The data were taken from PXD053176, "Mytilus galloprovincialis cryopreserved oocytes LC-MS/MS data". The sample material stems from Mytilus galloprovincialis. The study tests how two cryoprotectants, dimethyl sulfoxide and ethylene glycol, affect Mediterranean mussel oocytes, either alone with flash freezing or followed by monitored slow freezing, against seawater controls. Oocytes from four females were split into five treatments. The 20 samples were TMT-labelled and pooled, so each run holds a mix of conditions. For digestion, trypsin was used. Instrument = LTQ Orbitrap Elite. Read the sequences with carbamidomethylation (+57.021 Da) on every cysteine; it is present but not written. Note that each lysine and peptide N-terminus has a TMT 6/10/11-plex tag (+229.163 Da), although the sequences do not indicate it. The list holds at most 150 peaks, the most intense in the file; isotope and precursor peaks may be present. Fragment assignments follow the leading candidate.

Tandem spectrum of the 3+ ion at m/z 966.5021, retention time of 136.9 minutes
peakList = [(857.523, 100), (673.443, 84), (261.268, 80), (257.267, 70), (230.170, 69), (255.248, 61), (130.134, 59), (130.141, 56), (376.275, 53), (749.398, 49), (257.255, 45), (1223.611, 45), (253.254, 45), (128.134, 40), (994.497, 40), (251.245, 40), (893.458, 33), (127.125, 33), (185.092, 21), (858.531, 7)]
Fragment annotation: 376.275 = y1 +K, 673.443 = y4 +PSL, 857.523 = y6 +PS, 749.398 = b4, 893.458 = b6 +SG, 994.497 = b7 +T, 1223.611 = b9 +TQ, 185.092 = PS internal, 230.170 = tag ion, 127.125 = tag reporter, 128.134 = tag reporter, 130.134 = tag reporter, 130.141 = tag reporter, 858.531 = y6 13C
Assignment: IYNESGTTQIGELTSGCPSPSLK
Estimated probability: 0.90
Close rivals: none in contention
Modified residues: only the fixed ones | Calculated mass: 2896.4894 Da | Share of listed intensity explained: 67% | Bond coverage: 7 of 22 | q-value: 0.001 | Order taken from the database: I1-E4, S5-G6, T8-Q9, I10-C17, P18-S19, P20-L22